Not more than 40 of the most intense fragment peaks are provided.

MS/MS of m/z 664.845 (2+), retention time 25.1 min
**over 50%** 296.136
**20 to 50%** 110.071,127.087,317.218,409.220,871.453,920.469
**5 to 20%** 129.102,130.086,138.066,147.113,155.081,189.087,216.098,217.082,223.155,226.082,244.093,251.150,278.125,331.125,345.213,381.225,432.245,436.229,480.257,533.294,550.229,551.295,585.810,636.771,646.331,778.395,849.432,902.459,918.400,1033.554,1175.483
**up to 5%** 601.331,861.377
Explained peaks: 147.11 -> y1; 317.22 -> y3; 432.25 -> y4; 533.29 -> y5; 778.40 -> y8; 849.43 -> y9; 920.47 -> y10; 1033.55 -> y11; 585.81 -> y12 2+; 296.14 -> b3; 409.22 -> b4; 480.26 -> b5; 551.30 -> b6; 129.10 -> y1-H2O; 130.09 -> y1-NH3; 902.46 -> y10-H2O; 278.13 -> b3-H2O; 381.23 -> a4; 189.09 -> internal TS; 217.08 -> internal TN[+0.9840]; 223.16 -> internal HI-CO; 251.15 -> internal HI; 110.07 -> imm H
Peptide call: TGHIAAGTSTN[+0.9840]GIK, probability 0.98
Chemical formula: C55H93N17O21
Share of listed intensity explained: 72%
Bonds covered: 9 of 13
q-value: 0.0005
From protein: N(4)-(beta-N-acetylglucosaminyl)-L-asparaginase (AGA, P20933)
Taxon: Homo sapiens
Measured neutral mass: 1327.675 Da

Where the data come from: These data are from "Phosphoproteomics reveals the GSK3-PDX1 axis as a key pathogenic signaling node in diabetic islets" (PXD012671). Species in the dataset: Homo sapiens and Mus musculus. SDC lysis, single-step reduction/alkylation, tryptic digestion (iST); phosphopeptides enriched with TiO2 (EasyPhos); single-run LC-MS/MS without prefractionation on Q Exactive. Recorded for this sample: material: pancreatic islets. Proteolysis was carried out with trypsin. These are HCD spectra acquired on Q Exactive.